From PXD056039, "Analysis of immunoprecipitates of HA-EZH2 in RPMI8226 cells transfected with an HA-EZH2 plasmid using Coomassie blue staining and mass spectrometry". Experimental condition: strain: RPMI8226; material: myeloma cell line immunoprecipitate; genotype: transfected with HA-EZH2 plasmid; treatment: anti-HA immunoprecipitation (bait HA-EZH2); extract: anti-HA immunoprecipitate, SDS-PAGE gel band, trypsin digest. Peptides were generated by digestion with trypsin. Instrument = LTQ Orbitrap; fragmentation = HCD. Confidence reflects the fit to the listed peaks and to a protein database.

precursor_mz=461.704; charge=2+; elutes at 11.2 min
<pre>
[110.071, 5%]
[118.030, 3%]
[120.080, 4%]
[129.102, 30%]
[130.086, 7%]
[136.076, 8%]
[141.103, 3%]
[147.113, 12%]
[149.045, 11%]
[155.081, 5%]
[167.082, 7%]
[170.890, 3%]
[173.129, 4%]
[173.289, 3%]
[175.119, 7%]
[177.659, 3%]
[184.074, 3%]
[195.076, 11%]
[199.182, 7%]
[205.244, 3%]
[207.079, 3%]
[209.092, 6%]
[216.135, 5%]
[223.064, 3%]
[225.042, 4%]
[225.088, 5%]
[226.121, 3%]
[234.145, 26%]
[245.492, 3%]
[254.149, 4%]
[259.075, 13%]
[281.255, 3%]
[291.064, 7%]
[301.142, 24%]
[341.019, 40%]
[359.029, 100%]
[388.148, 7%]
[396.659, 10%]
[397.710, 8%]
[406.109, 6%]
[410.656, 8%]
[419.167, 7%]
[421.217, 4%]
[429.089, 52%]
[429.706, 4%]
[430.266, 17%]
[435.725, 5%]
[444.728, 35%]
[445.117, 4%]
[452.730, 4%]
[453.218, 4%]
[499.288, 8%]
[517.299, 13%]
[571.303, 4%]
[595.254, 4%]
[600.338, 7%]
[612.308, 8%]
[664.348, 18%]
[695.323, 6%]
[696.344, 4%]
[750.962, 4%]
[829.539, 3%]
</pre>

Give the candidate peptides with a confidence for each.
[Gln->pyro-Glu]-QM[Oxidation]M[Oxidation]SPVSK [firm, 99%]

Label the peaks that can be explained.
129.102 = y1-18; 130.086 = y1-17; 147.113 = y1; 195.076 = b2-64; 216.135 = y2-18; 234.145 = y2; 259.075 = b2; 406.109 = b3; 429.706 = precursor-64^2+; 430.266 = y4; 499.288 = y5-18; 517.299 = y5; 600.338 = y6-64

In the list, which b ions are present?
b2 and b3.

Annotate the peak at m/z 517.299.
m/z 517.299 is due to y5, that is, the last 5 residues (SPVSK), charge 1+.